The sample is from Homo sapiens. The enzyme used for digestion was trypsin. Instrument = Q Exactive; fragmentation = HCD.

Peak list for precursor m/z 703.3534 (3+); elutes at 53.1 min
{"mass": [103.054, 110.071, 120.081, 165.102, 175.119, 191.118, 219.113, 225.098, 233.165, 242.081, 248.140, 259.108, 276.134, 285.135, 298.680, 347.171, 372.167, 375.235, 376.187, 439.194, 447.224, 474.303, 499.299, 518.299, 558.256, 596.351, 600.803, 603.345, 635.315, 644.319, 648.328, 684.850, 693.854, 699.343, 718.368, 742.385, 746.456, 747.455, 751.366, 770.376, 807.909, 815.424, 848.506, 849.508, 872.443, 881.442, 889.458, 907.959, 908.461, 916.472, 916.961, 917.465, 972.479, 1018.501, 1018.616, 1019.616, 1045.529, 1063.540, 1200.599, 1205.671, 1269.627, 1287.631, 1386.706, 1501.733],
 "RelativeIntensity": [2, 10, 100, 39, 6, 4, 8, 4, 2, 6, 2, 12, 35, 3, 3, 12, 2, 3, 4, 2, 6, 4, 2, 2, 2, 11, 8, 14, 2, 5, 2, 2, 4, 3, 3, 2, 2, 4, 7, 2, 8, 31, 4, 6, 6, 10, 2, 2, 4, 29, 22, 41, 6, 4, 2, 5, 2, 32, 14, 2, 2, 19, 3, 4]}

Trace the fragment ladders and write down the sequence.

Precursor m/z 703.3534, charge 3+, neutral mass 2107.038 Da.

The y series is read from the C-terminus and starts from water plus a proton (19.018):
y1 175.119: +156.101 = R
y3 375.235: +200.116 = a gap, perhaps L/I + S, or T + V
y4 474.303: +99.068 = V
y5 603.345: +129.042 = E
y6 718.368: +115.023 = D
y7 815.424: +97.056 = P
y8 916.472: +101.048 = T
y9 1063.540: +147.068 = F
y10 1200.599: +137.059 = H
y11 1287.631: +87.032 = S
y12 1386.706: +99.075 = V
y13 1501.733: +115.027 = D
Subtract the last y ion from the whole peptide (MH+): 606.31 = an unread stretch

b series, N-terminal residue first, counted from a proton (1.007):
b2 276.134: +275.127 = a gap, perhaps F + Q, or K + M(+15.99)
b3 347.171: +71.037 = A

Across the two ladders, b 347.171 to the complement of y 1501.733: 260.15 = a gap, perhaps F + L/I

Result: {275.127}A{260.15}DVSHFTPDEV{200.116}R, incomplete where a mass is shown.

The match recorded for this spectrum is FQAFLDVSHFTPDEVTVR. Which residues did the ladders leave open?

Gap 275.127 -> FQ (275.127)
Gap 260.15 -> FL (260.152)
Gap 200.116 -> TV (200.116)
The whole peptide comes to 2107.037 Da, against 2107.038 measured.

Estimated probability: 0.99
Ion assignments:
110.071  imm(H)
120.081  imm(F)
175.119  y(1)
191.118  internal-AF-28
219.113  internal-AF
225.098  internal-SH
248.140  a(2)
259.108  b(2)-17
276.134  b(2)
285.135  internal-HF
347.171  b(3)
372.167  internal-SHF
375.235  y(3)
376.187  internal-FLD
439.194  internal-DVSH
447.224  internal-AFLD
474.303  y(4)
600.803  y(10)(2+)
603.345  y(5)
635.315  y(11)-18(2+)
644.319  y(11)(2+)
684.850  y(12)-18(2+)
693.854  y(12)(2+)
718.368  y(6)
751.366  y(13)(2+)
807.909  y(14)(2+)
815.424  y(7)
872.443  y(15)-18(2+)
881.442  y(15)(2+)
907.959  y(16)-18(2+)
908.461  y(16)-18(2+) M+1
916.472  y(8)
916.961  y(16)(2+)
917.465  y(16)(2+) M+1
972.479  y(17)-17(2+)
1063.540  y(9)
1200.599  y(10)
1269.627  y(11)-18
1287.631  y(11)
1386.706  y(12)
1501.733  y(13)